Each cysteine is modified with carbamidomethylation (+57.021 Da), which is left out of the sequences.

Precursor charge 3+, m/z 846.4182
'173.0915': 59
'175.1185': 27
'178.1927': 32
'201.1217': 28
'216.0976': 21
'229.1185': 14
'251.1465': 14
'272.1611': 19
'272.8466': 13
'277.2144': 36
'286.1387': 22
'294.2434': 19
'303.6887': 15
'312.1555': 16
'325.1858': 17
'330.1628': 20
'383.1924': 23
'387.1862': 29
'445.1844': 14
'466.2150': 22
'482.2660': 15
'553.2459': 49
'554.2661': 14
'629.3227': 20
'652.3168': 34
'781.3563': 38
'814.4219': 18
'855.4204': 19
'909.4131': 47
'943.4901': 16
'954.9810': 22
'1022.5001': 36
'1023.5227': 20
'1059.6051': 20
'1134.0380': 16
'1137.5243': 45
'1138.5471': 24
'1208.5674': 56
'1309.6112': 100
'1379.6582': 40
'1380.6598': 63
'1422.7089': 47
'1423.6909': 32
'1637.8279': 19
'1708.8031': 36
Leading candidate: TAVDLESLASQLTADLQEVSGD(-h2o)HR (fairly confident)
Calculated monoisotopic mass: 2536.2405 Da
Share of listed intensity explained: 61%
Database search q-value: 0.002
Source protein: Retinol-binding protein 3 (RBP3, P10745)
Protein positions: 675-698
Protein's organism: Homo sapiens
Observed mass: 2536.233 Da
Annotated peaks: 175.12 -> y1, 466.22 -> y4, 553.25 -> y5, 652.32 -> y6, 781.36 -> y7, 909.41 -> y8, 1022.50 -> y9, 1137.52 -> y10, 1208.57 -> y11, 1309.61 -> y12, 1422.71 -> y13, 1708.80 -> y16, 954.98 -> y18++, 173.09 -> b2, 272.16 -> b3, 387.19 -> b4, 482.27 -> b5-H2O, 201.12 -> internal-SL, 216.10 -> internal-SQ, 229.12 -> internal-DL, 286.14 -> internal-AVD, 312.16 -> internal-LES-H2O, 330.16 -> internal-LES

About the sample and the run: The biological source of the sample is Homo sapiens. The sample: material: retinal pigment epithelium, organelle-enriched fraction; clinical group: early AMD (Minnesota Grading System stage 2). Digestion of the proteins employed trypsin. The spectra were recorded on Orbitrap Fusion Lumos.